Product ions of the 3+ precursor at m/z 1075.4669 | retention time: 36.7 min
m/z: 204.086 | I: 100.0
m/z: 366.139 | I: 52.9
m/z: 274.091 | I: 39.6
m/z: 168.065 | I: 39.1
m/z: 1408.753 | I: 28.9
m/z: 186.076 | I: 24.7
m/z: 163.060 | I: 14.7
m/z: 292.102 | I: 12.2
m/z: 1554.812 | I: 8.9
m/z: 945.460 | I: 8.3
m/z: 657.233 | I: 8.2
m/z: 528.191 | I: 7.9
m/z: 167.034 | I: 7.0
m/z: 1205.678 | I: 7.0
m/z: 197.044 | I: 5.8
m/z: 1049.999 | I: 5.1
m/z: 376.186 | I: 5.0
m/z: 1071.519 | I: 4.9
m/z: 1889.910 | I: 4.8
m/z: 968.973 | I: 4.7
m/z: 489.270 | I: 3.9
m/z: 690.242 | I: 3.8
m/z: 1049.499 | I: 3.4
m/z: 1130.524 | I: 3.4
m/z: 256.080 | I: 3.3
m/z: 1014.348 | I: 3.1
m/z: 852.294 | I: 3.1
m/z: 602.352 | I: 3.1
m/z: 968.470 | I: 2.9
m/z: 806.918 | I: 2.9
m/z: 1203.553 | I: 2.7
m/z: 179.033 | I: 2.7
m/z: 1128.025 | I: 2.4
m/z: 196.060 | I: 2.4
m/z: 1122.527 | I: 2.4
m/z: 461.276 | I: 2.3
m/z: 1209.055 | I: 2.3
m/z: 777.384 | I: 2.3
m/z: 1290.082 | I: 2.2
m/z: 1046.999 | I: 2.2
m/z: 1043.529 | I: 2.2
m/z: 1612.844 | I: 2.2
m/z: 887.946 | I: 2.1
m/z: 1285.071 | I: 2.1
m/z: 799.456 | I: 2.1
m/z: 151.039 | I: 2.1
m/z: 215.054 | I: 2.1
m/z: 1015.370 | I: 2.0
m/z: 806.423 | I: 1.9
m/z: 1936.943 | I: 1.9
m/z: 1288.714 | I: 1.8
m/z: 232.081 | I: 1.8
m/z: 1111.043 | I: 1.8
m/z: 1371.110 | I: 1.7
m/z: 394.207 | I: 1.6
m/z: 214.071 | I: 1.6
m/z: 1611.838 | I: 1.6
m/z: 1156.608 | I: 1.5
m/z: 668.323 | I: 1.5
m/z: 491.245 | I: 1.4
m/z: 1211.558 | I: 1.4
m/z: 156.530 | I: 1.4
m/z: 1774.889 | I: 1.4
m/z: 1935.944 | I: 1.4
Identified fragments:
y4+ 491.245
b3+ 376.186
b4+ 489.270
b5+ 602.352
a4+ 461.276
HexNAc-2H2O oxonium 168.065
HexNAc-H2O oxonium 186.076
HexNAc oxonium 204.086
NeuAc-H2O oxonium 274.091
NeuAc oxonium 292.102
HexHexNAc oxonium 366.139
Hex2HexNAc oxonium 528.191
HexHexNAcNeuAc oxonium 657.233
Y2++ 806.423
Y4++ 968.470
Y5++ 1049.499
Y0+ 1205.678
Y1+ 1408.753
Y1+Fuc+ 1554.812
Y2+ 1611.838
Y4+ 1935.944
Y2++ 13C 806.918
Y4++ 13C 968.973
Y5++ 13C 1049.999
Y2+ 13C 1612.844
Y4+ 13C 1936.943
Suggested sequence: LDFIILN[Glycan:HexNAc3Hex6Fuc1NeuAc1]ETK [probable, 90%]
PTMs: an N-glycan of composition HexNAc3Hex6Fuc1NeuAc1 on N7
Formula: C133H218N16O74
Mass error: +0.0 ppm
Matched intensity: 76%
Bonds covered: 4 of 9
Observed mass: 3223.379 Da

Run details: Protease for the digest: trypsin. Fragmentation was done with HCD.